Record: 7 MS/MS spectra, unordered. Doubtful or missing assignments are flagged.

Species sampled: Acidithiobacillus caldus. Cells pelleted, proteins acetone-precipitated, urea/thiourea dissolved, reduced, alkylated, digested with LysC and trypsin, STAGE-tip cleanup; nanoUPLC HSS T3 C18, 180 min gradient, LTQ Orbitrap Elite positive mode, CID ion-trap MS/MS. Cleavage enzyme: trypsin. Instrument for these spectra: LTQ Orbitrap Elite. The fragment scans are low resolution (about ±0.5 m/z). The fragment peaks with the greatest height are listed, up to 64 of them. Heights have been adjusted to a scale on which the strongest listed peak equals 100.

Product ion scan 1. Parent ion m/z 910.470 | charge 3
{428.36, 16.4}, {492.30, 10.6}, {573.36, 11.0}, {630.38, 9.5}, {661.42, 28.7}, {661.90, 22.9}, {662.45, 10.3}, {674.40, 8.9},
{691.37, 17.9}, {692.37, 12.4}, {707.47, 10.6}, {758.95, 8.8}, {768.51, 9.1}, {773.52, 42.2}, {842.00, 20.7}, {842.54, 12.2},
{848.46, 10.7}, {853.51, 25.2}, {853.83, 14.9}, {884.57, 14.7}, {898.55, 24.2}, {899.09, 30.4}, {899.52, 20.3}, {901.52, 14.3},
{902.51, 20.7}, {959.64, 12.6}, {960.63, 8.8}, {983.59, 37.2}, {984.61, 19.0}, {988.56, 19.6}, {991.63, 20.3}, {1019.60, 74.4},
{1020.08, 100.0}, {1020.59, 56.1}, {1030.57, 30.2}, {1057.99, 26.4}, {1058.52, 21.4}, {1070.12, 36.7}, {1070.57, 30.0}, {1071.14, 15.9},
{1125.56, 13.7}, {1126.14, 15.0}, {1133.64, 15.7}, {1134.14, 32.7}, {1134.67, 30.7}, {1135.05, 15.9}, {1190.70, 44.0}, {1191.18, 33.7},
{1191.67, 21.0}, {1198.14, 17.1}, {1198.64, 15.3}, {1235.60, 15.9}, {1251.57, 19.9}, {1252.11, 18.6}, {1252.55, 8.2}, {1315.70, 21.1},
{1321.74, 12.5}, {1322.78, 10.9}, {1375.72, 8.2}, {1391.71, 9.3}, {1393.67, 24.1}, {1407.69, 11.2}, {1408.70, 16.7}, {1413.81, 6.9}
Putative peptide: WYNNIGGQ[Deamidated]IDFVPLQPTAKPGGDIK (confidence 0.70) / WYNNIGGQIDFVPLQ[Deamidated]PTAKPGGDIK (confidence 0.05) / WYNN[Deamidated]IGGQIDFVPLQPTAKPGGDIK (confidence 0.05) / anything else (confidence 0.20)
Fragment matches (best match):
{428.36, 16.4} = ?, {492.30, 10.6} = y10++, {573.36, 11.0} = ?, {630.38, 9.5} = ?, {661.42, 28.7} = y13++ or y19+++, {661.90, 22.9} = ?, {662.45, 10.3} = ?, {674.40, 8.9} = ?,
{691.37, 17.9} = b5, {692.37, 12.4} = ?, {707.47, 10.6} = ?, {758.95, 8.8} = ?, {768.51, 9.1} = y8-NH3, {773.52, 42.2} = ?, {842.00, 20.7} = y16++, {842.54, 12.2} = ?,
{848.46, 10.7} = ?, {853.51, 25.2} = ?, {853.83, 14.9} = ?, {884.57, 14.7} = ?, {898.55, 24.2} = y17++, {899.09, 30.4} = ?, {899.52, 20.3} = ?, {901.52, 14.3} = ?,
{902.51, 20.7} = ?, {959.64, 12.6} = ?, {960.63, 8.8} = ?, {983.59, 37.2} = y10, {984.61, 19.0} = y10 iso1, {988.56, 19.6} = ?, {991.63, 20.3} = y19++, {1019.60, 74.4} = ?,
{1020.08, 100.0} = y20++, {1020.59, 56.1} = ?, {1030.57, 30.2} = ?, {1057.99, 26.4} = ?, {1058.52, 21.4} = ?, {1070.12, 36.7} = ?, {1070.57, 30.0} = ?, {1071.14, 15.9} = ?,
{1125.56, 13.7} = ?, {1126.14, 15.0} = ?, {1133.64, 15.7} = y22++, {1134.14, 32.7} = ?, {1134.67, 30.7} = ?, {1135.05, 15.9} = ?, {1190.70, 44.0} = y23++, {1191.18, 33.7} = ?,
{1191.67, 21.0} = ?, {1198.14, 17.1} = ?, {1198.64, 15.3} = ?, {1235.60, 15.9} = b23++, {1251.57, 19.9} = ?, {1252.11, 18.6} = ?, {1252.55, 8.2} = ?, {1315.70, 21.1} = ?,
{1321.74, 12.5} = y13, {1322.78, 10.9} = y13 iso1, {1375.72, 8.2} = ?, {1391.71, 9.3} = ?, {1393.67, 24.1} = ?, {1407.69, 11.2} = ?, {1408.70, 16.7} = b12, {1413.81, 6.9} = ?

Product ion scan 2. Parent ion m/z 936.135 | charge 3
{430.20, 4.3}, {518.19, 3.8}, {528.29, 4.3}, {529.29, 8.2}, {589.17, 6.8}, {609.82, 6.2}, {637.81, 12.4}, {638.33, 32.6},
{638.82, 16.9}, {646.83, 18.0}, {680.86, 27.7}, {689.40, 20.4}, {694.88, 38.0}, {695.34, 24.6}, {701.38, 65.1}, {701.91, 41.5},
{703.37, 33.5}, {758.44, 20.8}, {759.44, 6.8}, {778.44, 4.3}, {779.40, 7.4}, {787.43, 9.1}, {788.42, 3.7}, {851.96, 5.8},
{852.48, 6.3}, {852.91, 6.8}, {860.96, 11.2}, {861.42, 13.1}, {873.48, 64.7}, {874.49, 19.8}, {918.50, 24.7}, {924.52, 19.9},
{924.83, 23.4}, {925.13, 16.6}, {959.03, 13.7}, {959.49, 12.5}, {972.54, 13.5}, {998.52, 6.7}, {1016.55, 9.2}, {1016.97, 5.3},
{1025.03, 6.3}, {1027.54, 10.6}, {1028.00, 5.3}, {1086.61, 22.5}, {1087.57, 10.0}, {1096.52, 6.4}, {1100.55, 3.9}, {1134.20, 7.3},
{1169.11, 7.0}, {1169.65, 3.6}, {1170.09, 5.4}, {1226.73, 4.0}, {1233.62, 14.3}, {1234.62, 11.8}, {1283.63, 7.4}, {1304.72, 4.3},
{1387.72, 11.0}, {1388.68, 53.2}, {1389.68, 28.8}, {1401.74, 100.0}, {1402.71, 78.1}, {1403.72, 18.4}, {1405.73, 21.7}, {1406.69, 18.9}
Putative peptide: QLLDHAAEHGYGIPAFNVN[Deamidated]NLEQVR (confidence 0.70) / QLLDHAAEHGYGIPAFNVNNLEQ[Deamidated]VR (confidence 0.10) / QLLDHAAEHGYGIPAFNVNN[Deamidated]LEQVR (confidence 0.05) / anything else (confidence 0.15)
Taxon: Acidithiobacillus caldus
Fragment matches (best match):
{430.20, 4.3} = ?, {518.19, 3.8} = ?, {528.29, 4.3} = ?, {529.29, 8.2} = ?, {589.17, 6.8} = ?, {609.82, 6.2} = ?, {637.81, 12.4} = b12-H2O++ or y17-H2O+++, {638.33, 32.6} = ?,
{638.82, 16.9} = ?, {646.83, 18.0} = b12++, {680.86, 27.7} = ?, {689.40, 20.4} = ?, {694.88, 38.0} = ?, {695.34, 24.6} = ?, {701.38, 65.1} = y12++, {701.91, 41.5} = ?,
{703.37, 33.5} = b13++, {758.44, 20.8} = y6, {759.44, 6.8} = y6 iso1, {778.44, 4.3} = ?, {779.40, 7.4} = ?, {787.43, 9.1} = b15++, {788.42, 3.7} = ?, {851.96, 5.8} = b16-H2O++,
{852.48, 6.3} = ?, {852.91, 6.8} = ?, {860.96, 11.2} = b16++, {861.42, 13.1} = ?, {873.48, 64.7} = y7, {874.49, 19.8} = y7 iso1, {918.50, 24.7} = ?, {924.52, 19.9} = ?,
{924.83, 23.4} = ?, {925.13, 16.6} = ?, {959.03, 13.7} = ?, {959.49, 12.5} = ?, {972.54, 13.5} = y8, {998.52, 6.7} = b9-NH3, {1016.55, 9.2} = ?, {1016.97, 5.3} = ?,
{1025.03, 6.3} = b19++, {1027.54, 10.6} = ?, {1028.00, 5.3} = ?, {1086.61, 22.5} = y9, {1087.57, 10.0} = y9 iso1, {1096.52, 6.4} = ?, {1100.55, 3.9} = y20++, {1134.20, 7.3} = ?,
{1169.11, 7.0} = y21++, {1169.65, 3.6} = ?, {1170.09, 5.4} = ?, {1226.73, 4.0} = y22++, {1233.62, 14.3} = y10, {1234.62, 11.8} = y10 iso1, {1283.63, 7.4} = ?, {1304.72, 4.3} = y11,
{1387.72, 11.0} = b13-H2O, {1388.68, 53.2} = ?, {1389.68, 28.8} = ?, {1401.74, 100.0} = y12, {1402.71, 78.1} = y12 iso1, {1403.72, 18.4} = ?, {1405.73, 21.7} = b13, {1406.69, 18.9} = b13 iso1

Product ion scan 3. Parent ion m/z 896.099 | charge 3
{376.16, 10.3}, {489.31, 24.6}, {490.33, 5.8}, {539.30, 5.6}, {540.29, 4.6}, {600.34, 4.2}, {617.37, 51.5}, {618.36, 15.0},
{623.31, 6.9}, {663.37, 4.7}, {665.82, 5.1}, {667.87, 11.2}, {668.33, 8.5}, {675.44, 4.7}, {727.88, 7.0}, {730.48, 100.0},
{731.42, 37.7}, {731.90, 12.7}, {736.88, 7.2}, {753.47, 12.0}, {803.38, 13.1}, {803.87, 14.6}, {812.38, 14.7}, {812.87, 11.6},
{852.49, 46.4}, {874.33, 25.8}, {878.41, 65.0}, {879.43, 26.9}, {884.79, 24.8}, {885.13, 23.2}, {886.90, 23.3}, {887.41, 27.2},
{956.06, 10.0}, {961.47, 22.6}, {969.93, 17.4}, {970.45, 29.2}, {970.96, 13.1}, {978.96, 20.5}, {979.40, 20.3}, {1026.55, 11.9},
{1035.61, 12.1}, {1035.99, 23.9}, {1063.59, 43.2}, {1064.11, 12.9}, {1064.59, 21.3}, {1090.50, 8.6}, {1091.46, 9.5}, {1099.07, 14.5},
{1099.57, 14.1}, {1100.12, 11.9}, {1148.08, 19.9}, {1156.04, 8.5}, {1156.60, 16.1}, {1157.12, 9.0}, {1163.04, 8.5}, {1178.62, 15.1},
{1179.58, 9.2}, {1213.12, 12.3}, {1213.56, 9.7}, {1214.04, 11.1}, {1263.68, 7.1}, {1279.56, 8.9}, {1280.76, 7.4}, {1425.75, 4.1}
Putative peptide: FNTQATNRNTDGSTDYGILQINSR (confidence 0.99)
Calculated mass: 2685.2743 Da; Bonds covered: 10 of 23; Taxon: Gallus gallus
Fragment matches:
{376.16, 10.3} = y3, {489.31, 24.6} = y4, {490.33, 5.8} = y4 iso1, {539.30, 5.6} = ?, {540.29, 4.6} = ?, {600.34, 4.2} = y5-NH3, {617.37, 51.5} = y5, {618.36, 15.0} = y5 iso1,
{623.31, 6.9} = ?, {663.37, 4.7} = b6, {665.82, 5.1} = ?, {667.87, 11.2} = ?, {668.33, 8.5} = ?, {675.44, 4.7} = ?, {727.88, 7.0} = ?, {730.48, 100.0} = y6,
{731.42, 37.7} = y6 iso1, {731.90, 12.7} = ?, {736.88, 7.2} = ?, {753.47, 12.0} = ?, {803.38, 13.1} = ?, {803.87, 14.6} = ?, {812.38, 14.7} = b15++, {812.87, 11.6} = ?,
{852.49, 46.4} = ?, {874.33, 25.8} = ?, {878.41, 65.0} = ?, {879.43, 26.9} = ?, {884.79, 24.8} = ?, {885.13, 23.2} = b16-H2O++, {886.90, 23.3} = ?, {887.41, 27.2} = ?,
{956.06, 10.0} = ?, {961.47, 22.6} = ?, {969.93, 17.4} = b18-H2O++, {970.45, 29.2} = ?, {970.96, 13.1} = ?, {978.96, 20.5} = b18++, {979.40, 20.3} = ?, {1026.55, 11.9} = b19-H2O++,
{1035.61, 12.1} = b19++, {1035.99, 23.9} = ?, {1063.59, 43.2} = y9, {1064.11, 12.9} = ?, {1064.59, 21.3} = ?, {1090.50, 8.6} = ?, {1091.46, 9.5} = ?, {1099.07, 14.5} = ?,
{1099.57, 14.1} = b20++, {1100.12, 11.9} = ?, {1148.08, 19.9} = ?, {1156.04, 8.5} = b21++, {1156.60, 16.1} = ?, {1157.12, 9.0} = ?, {1163.04, 8.5} = y21++, {1178.62, 15.1} = y10,
{1179.58, 9.2} = y10 iso1, {1213.12, 12.3} = y22++ or b22++, {1213.56, 9.7} = ?, {1214.04, 11.1} = ?, {1263.68, 7.1} = b11, {1279.56, 8.9} = y11, {1280.76, 7.4} = y11 iso1, {1425.75, 4.1} = ?

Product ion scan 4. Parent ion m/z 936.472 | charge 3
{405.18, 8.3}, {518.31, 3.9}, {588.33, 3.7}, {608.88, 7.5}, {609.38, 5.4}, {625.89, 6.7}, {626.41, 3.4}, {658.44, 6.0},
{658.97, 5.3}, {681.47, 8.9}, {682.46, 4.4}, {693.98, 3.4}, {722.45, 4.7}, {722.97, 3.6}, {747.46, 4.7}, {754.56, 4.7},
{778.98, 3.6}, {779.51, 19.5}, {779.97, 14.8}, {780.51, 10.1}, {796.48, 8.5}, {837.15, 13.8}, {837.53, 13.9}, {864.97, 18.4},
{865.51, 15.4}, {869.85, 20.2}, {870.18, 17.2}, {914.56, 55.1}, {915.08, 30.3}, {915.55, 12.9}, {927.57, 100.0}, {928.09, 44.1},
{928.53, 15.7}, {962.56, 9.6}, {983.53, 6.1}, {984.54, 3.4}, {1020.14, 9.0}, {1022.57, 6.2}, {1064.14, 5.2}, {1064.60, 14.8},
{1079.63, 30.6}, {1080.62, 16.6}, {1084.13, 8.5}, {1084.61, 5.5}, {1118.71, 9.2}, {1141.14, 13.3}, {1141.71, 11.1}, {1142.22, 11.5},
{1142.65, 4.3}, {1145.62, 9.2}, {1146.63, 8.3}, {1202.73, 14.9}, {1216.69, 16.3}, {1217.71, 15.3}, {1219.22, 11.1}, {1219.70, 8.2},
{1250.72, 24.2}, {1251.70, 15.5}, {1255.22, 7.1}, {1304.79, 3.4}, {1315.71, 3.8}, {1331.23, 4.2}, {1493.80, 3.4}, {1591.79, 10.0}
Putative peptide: AEVAGVDKDHLDIQ[Deamidated]VHGNQVYISGNK (confidence 0.95)
Calculated mass: 2806.3886 Da; Bonds covered: 11 of 25; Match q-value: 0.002; Taxon: Acidithiobacillus caldus
Fragment matches:
{405.18, 8.3} = y4, {518.31, 3.9} = y5, {588.33, 3.7} = ?, {608.88, 7.5} = y11++, {609.38, 5.4} = ?, {625.89, 6.7} = b12++, {626.41, 3.4} = ?, {658.44, 6.0} = y12++,
{658.97, 5.3} = ?, {681.47, 8.9} = y6, {682.46, 4.4} = ?, {693.98, 3.4} = ?, {722.45, 4.7} = ?, {722.97, 3.6} = ?, {747.46, 4.7} = ?, {754.56, 4.7} = ?,
{778.98, 3.6} = ?, {779.51, 19.5} = y14++, {779.97, 14.8} = ?, {780.51, 10.1} = ?, {796.48, 8.5} = b15++, {837.15, 13.8} = y15++ or y23+++, {837.53, 13.9} = ?, {864.97, 18.4} = b16++,
{865.51, 15.4} = ?, {869.85, 20.2} = y24+++, {870.18, 17.2} = ?, {914.56, 55.1} = ?, {915.08, 30.3} = ?, {915.55, 12.9} = ?, {927.57, 100.0} = ?, {928.09, 44.1} = ?,
{928.53, 15.7} = ?, {962.56, 9.6} = ?, {983.53, 6.1} = ?, {984.54, 3.4} = ?, {1020.14, 9.0} = ?, {1022.57, 6.2} = ?, {1064.14, 5.2} = b20++, {1064.60, 14.8} = ?,
{1079.63, 30.6} = y10, {1080.62, 16.6} = y10 iso1, {1084.13, 8.5} = ?, {1084.61, 5.5} = ?, {1118.71, 9.2} = b11-NH3, {1141.14, 13.3} = y20++, {1141.71, 11.1} = ?, {1142.22, 11.5} = ?,
{1142.65, 4.3} = ?, {1145.62, 9.2} = b21++, {1146.63, 8.3} = ?, {1202.73, 14.9} = ?, {1216.69, 16.3} = y11, {1217.71, 15.3} = y11 iso1, {1219.22, 11.1} = y22++, {1219.70, 8.2} = ?,
{1250.72, 24.2} = b12, {1251.70, 15.5} = b12 iso1, {1255.22, 7.1} = ?, {1304.79, 3.4} = ?, {1315.71, 3.8} = y12, {1331.23, 4.2} = b25++, {1493.80, 3.4} = ?, {1591.79, 10.0} = b15

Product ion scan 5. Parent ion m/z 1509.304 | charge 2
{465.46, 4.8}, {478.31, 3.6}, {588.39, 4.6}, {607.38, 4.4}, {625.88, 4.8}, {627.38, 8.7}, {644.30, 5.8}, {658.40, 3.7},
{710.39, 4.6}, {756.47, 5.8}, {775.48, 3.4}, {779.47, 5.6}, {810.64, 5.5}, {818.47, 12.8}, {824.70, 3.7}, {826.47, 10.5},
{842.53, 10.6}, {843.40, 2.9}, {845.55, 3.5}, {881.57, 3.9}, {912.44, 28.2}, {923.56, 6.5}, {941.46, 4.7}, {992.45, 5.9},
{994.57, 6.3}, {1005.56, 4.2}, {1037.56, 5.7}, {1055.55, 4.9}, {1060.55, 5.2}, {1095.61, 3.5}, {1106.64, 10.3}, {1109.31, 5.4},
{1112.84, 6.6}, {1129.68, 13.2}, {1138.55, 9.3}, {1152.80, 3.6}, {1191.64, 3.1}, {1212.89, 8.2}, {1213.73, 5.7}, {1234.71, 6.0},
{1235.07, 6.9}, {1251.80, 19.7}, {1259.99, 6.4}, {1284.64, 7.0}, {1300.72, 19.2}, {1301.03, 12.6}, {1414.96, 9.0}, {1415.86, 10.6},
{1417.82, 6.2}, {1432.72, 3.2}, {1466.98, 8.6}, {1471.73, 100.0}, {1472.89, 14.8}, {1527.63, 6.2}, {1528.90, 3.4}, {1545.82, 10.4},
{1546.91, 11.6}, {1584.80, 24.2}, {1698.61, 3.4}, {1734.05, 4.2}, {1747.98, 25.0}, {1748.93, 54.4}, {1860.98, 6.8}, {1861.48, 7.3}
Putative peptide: FGIVNPTIVGGTIYLGNSWDWVNAVPVK at M+1 (confidence 0.90)
Calculated mass: 3015.5858 Da; Bonds covered: 10 of 27; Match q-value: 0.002; Taxon: Acidithiobacillus caldus
Fragment matches:
{465.46, 4.8} = ?, {478.31, 3.6} = ?, {588.39, 4.6} = ?, {607.38, 4.4} = ?, {625.88, 4.8} = ?, {627.38, 8.7} = y6, {644.30, 5.8} = ?, {658.40, 3.7} = ?,
{710.39, 4.6} = ?, {756.47, 5.8} = ?, {775.48, 3.4} = ?, {779.47, 5.6} = ?, {810.64, 5.5} = ?, {818.47, 12.8} = ?, {824.70, 3.7} = ?, {826.47, 10.5} = ?,
{842.53, 10.6} = b8, {843.40, 2.9} = b8 iso1, {845.55, 3.5} = ?, {881.57, 3.9} = ?, {912.44, 28.2} = y8, {923.56, 6.5} = b9-H2O, {941.46, 4.7} = b9, {992.45, 5.9} = ?,
{994.57, 6.3} = ?, {1005.56, 4.2} = ?, {1037.56, 5.7} = b11-H2O, {1055.55, 4.9} = b11, {1060.55, 5.2} = ?, {1095.61, 3.5} = ?, {1106.64, 10.3} = ?, {1109.31, 5.4} = ?,
{1112.84, 6.6} = ?, {1129.68, 13.2} = ?, {1138.55, 9.3} = b12-H2O, {1152.80, 3.6} = ?, {1191.64, 3.1} = ?, {1212.89, 8.2} = ?, {1213.73, 5.7} = ?, {1234.71, 6.0} = ?,
{1235.07, 6.9} = ?, {1251.80, 19.7} = b13-H2O, {1259.99, 6.4} = ?, {1284.64, 7.0} = ?, {1300.72, 19.2} = y11, {1301.03, 12.6} = ?, {1414.96, 9.0} = y12 or b14-H2O, {1415.86, 10.6} = b14-NH3,
{1417.82, 6.2} = ?, {1432.72, 3.2} = b14, {1466.98, 8.6} = ?, {1471.73, 100.0} = y13, {1472.89, 14.8} = y13 iso1, {1527.63, 6.2} = ?, {1528.90, 3.4} = b15-NH3, {1545.82, 10.4} = b15,
{1546.91, 11.6} = b15 iso1, {1584.80, 24.2} = y14, {1698.61, 3.4} = ?, {1734.05, 4.2} = ?, {1747.98, 25.0} = y15, {1748.93, 54.4} = ?, {1860.98, 6.8} = y16, {1861.48, 7.3} = ?

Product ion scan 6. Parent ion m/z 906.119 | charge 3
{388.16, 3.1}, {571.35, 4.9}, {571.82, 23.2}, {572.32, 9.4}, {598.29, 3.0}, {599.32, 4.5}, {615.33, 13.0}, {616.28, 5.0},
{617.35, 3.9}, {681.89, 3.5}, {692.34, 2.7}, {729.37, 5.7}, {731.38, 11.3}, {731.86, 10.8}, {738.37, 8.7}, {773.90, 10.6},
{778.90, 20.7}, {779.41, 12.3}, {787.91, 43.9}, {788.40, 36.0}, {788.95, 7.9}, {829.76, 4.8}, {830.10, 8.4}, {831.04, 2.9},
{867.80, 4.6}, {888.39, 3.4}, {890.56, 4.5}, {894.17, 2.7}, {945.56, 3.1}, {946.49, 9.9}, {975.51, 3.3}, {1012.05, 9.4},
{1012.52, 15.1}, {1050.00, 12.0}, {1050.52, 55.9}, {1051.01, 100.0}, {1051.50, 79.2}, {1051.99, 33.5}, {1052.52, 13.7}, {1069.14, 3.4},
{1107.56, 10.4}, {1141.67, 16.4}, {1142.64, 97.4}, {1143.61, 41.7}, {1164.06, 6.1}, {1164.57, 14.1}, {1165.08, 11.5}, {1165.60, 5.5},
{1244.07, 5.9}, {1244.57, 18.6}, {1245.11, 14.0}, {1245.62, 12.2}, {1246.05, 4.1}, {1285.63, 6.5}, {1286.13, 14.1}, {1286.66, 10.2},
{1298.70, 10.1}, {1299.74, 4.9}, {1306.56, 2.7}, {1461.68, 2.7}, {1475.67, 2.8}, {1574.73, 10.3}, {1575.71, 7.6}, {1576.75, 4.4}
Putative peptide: VIHEFGGDIGETYGVPVEEIQ[Deamidated]EGIK (confidence 0.70) / anything else (confidence 0.30)
Fragment matches:
{388.16, 3.1} = ?, {571.35, 4.9} = ?, {571.82, 23.2} = y10++, {572.32, 9.4} = ?, {598.29, 3.0} = a5, {599.32, 4.5} = ?, {615.33, 13.0} = ?, {616.28, 5.0} = ?,
{617.35, 3.9} = ?, {681.89, 3.5} = ?, {692.34, 2.7} = ?, {729.37, 5.7} = b14-H2O++, {731.38, 11.3} = y13++, {731.86, 10.8} = ?, {738.37, 8.7} = b14++, {773.90, 10.6} = ?,
{778.90, 20.7} = b15-H2O++, {779.41, 12.3} = ?, {787.91, 43.9} = b15++, {788.40, 36.0} = ?, {788.95, 7.9} = ?, {829.76, 4.8} = ?, {830.10, 8.4} = ?, {831.04, 2.9} = ?,
{867.80, 4.6} = ?, {888.39, 3.4} = ?, {890.56, 4.5} = ?, {894.17, 2.7} = ?, {945.56, 3.1} = ?, {946.49, 9.9} = y8, {975.51, 3.3} = ?, {1012.05, 9.4} = ?,
{1012.52, 15.1} = ?, {1050.00, 12.0} = ?, {1050.52, 55.9} = ?, {1051.01, 100.0} = ?, {1051.50, 79.2} = ?, {1051.99, 33.5} = ?, {1052.52, 13.7} = ?, {1069.14, 3.4} = ?,
{1107.56, 10.4} = ?, {1141.67, 16.4} = ?, {1142.64, 97.4} = y10, {1143.61, 41.7} = y10 iso1, {1164.06, 6.1} = ?, {1164.57, 14.1} = ?, {1165.08, 11.5} = ?, {1165.60, 5.5} = ?,
{1244.07, 5.9} = ?, {1244.57, 18.6} = ?, {1245.11, 14.0} = ?, {1245.62, 12.2} = ?, {1246.05, 4.1} = ?, {1285.63, 6.5} = b24++, {1286.13, 14.1} = ?, {1286.66, 10.2} = ?,
{1298.70, 10.1} = y12, {1299.74, 4.9} = y12 iso1, {1306.56, 2.7} = ?, {1461.68, 2.7} = y13, {1475.67, 2.8} = b14, {1574.73, 10.3} = b15, {1575.71, 7.6} = b15 iso1, {1576.75, 4.4} = ?

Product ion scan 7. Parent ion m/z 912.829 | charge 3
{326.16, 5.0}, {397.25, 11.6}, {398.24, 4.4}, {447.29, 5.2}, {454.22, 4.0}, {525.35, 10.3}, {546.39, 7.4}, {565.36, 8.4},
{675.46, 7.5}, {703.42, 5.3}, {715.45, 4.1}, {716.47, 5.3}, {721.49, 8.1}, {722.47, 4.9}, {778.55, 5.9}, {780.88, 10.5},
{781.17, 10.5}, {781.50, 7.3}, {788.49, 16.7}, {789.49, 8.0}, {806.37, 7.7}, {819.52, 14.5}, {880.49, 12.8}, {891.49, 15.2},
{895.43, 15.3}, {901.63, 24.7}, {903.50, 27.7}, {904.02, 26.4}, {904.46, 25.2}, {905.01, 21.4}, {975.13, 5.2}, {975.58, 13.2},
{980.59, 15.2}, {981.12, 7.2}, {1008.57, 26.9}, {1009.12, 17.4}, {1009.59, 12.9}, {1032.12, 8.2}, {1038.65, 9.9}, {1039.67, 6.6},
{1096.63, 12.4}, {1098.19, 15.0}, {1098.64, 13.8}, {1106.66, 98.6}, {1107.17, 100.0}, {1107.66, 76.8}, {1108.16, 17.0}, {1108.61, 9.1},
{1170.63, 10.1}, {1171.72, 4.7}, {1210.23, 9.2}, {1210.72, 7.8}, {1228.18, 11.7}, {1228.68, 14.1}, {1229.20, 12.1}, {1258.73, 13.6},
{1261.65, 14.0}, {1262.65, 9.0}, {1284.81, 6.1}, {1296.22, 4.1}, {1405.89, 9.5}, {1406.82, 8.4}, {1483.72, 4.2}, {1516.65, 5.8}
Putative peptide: APIDKPVGPVQTQFGYHIIEVQATK (confidence 0.99)
Calculated mass: 2735.4647 Da; Bonds covered: 14 of 24
Fragment matches:
{326.16, 5.0} = ?, {397.25, 11.6} = b4, {398.24, 4.4} = b4 iso1, {447.29, 5.2} = y4, {454.22, 4.0} = ?, {525.35, 10.3} = b5, {546.39, 7.4} = y5, {565.36, 8.4} = ?,
{675.46, 7.5} = y6, {703.42, 5.3} = ?, {715.45, 4.1} = ?, {716.47, 5.3} = ?, {721.49, 8.1} = b7, {722.47, 4.9} = b7 iso1, {778.55, 5.9} = b8, {780.88, 10.5} = ?,
{781.17, 10.5} = y21+++, {781.50, 7.3} = ?, {788.49, 16.7} = y7, {789.49, 8.0} = y7 iso1, {806.37, 7.7} = ?, {819.52, 14.5} = y22+++, {880.49, 12.8} = ?, {891.49, 15.2} = ?,
{895.43, 15.3} = ?, {901.63, 24.7} = y8, {903.50, 27.7} = ?, {904.02, 26.4} = ?, {904.46, 25.2} = ?, {905.01, 21.4} = ?, {975.13, 5.2} = b18++, {975.58, 13.2} = ?,
{980.59, 15.2} = ?, {981.12, 7.2} = ?, {1008.57, 26.9} = y18++, {1009.12, 17.4} = ?, {1009.59, 12.9} = ?, {1032.12, 8.2} = ?, {1038.65, 9.9} = y9, {1039.67, 6.6} = y9 iso1,
{1096.63, 12.4} = ?, {1098.19, 15.0} = ?, {1098.64, 13.8} = ?, {1106.66, 98.6} = y20++, {1107.17, 100.0} = ?, {1107.66, 76.8} = ?, {1108.16, 17.0} = ?, {1108.61, 9.1} = ?,
{1170.63, 10.1} = y21++, {1171.72, 4.7} = ?, {1210.23, 9.2} = ?, {1210.72, 7.8} = ?, {1228.18, 11.7} = y22++, {1228.68, 14.1} = ?, {1229.20, 12.1} = ?, {1258.73, 13.6} = y11,
{1261.65, 14.0} = ?, {1262.65, 9.0} = ?, {1284.81, 6.1} = y23++, {1296.22, 4.1} = ?, {1405.89, 9.5} = y12, {1406.82, 8.4} = y12 iso1, {1483.72, 4.2} = ?, {1516.65, 5.8} = ?